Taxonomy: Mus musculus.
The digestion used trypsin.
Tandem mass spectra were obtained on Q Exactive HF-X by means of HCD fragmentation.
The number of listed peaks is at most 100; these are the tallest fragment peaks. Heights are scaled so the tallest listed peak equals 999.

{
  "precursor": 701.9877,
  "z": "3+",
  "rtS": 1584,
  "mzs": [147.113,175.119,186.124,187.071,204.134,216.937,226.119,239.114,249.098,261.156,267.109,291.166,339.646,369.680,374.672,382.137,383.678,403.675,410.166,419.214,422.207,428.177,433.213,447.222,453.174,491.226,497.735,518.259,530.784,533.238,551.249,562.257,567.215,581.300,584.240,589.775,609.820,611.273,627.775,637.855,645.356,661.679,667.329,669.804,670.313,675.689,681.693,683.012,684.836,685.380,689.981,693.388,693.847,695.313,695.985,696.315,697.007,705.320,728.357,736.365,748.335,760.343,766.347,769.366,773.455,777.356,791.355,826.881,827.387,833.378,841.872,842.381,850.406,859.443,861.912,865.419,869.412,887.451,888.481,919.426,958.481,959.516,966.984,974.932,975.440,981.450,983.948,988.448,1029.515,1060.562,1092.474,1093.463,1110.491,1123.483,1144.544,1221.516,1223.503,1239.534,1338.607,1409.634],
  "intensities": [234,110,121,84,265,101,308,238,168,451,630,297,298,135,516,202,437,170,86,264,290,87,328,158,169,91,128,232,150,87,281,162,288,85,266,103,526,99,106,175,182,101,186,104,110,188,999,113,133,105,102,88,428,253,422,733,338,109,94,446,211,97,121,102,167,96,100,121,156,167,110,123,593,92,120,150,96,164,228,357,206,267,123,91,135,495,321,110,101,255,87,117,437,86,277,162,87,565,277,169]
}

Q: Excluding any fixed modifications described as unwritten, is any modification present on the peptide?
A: No.

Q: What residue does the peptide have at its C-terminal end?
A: That is lysine (K).

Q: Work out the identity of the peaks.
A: 696.315 prec-NH3^3+, 267.109 b2, 850.406 y8, 1239.534 y11, 374.672 b7-H2O^2+, 981.450 y9, 736.365 y7, 383.678 b7^2+, 1110.491 y10, 695.985 prec-H2O^3+, 919.426 y17^2+, 433.213 b8^2+, 983.948 y18^2+, 339.646 b6-NH3^2+, 291.166 y3, 422.207 y4, 567.215 b5, 551.249 y5, 1338.607 y12, 204.134 y2, 695.313 b6, 239.114 a2, 147.113 y1, 748.335 b7-H2O, 382.137 b3, 1409.634 y13, 453.174 b4, 249.098 b2-H2O, 833.378 y8-NH3, 1221.516 y11-H2O, 562.257 b10^2+, 865.419 b8, 975.440 y18-NH3^2+, 497.735 b9^2+, 842.381 b15^2+ M+1, 186.124 y2-H2O, 766.347 b7, 861.912 y16^2+, 1093.463 y10-NH3, 841.872 b15^2+, 705.320 y13^2+, 627.775 b11^2+, 669.804 y12^2+, 769.366 y14^2+, 611.273 y11-H2O^2+, 777.356 b14^2+, 974.932 y18-H2O^2+, 491.226 y9^2+, 533.238 y5-H2O, 1092.474 y10-H2O, 187.071 internal-DA

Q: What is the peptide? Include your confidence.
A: HEDANKAVEEMNGKEMSGK (confidence 99%)

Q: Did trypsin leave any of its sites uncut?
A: Missed sites: 2, after K6 and K14.